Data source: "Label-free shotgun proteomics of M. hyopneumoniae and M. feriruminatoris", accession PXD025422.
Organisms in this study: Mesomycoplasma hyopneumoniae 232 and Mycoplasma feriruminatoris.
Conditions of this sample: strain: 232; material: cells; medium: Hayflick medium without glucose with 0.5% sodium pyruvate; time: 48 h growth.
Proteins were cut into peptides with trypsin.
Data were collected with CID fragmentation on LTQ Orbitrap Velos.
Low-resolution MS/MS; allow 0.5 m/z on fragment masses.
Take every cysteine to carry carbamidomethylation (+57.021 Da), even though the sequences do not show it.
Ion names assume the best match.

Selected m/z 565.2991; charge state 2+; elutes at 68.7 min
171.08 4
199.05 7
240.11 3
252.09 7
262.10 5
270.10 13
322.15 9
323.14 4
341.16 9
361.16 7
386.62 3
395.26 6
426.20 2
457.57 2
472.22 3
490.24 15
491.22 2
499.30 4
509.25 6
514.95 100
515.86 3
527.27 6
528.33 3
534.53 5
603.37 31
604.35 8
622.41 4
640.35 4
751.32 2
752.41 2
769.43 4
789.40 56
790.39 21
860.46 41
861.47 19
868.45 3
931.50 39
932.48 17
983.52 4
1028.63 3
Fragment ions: {"262.10": "y2 +DK", "361.16": "y3 +V", "490.24": "y4 +E", "603.37": "y5 +L", "789.40": "y6 +W", "395.26": "y6^2", "860.46": "y7 +A", "931.50": "y8 +A", "1028.63": "y9 +P", "514.95": "y9^2", "199.05": "b2 +TP", "270.10": "b3 +A", "341.16": "b4 +A", "527.27": "b5 +W", "640.35": "b6 +L", "769.43": "b7 +E", "868.45": "b8 +V", "983.52": "b9 +D", "472.22": "y4-H2O", "252.09": "b3-H2O", "509.25": "b5-H2O", "622.41": "b6-H2O", "751.32": "b7-H2O", "171.08": "a2", "499.30": "a5", "491.22": "y4 isotope", "604.35": "y5 isotope", "790.39": "y6 isotope", "861.47": "y7 isotope", "932.48": "y8 isotope"}
Putative peptide: TPAAWLEVDK
Assignment confidence: 0.99
Modified residues: none | Elemental formula: C52H80N12O16 | Calculated monoisotopic mass: 1128.5815 Da | Precursor error: +1.9 ppm | Cleavages seen: 9 of 9 | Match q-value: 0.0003 | Organism: Mesomycoplasma hyopneumoniae | Observed mass: 1128.584 Da | Order not fixed by the main ion series: none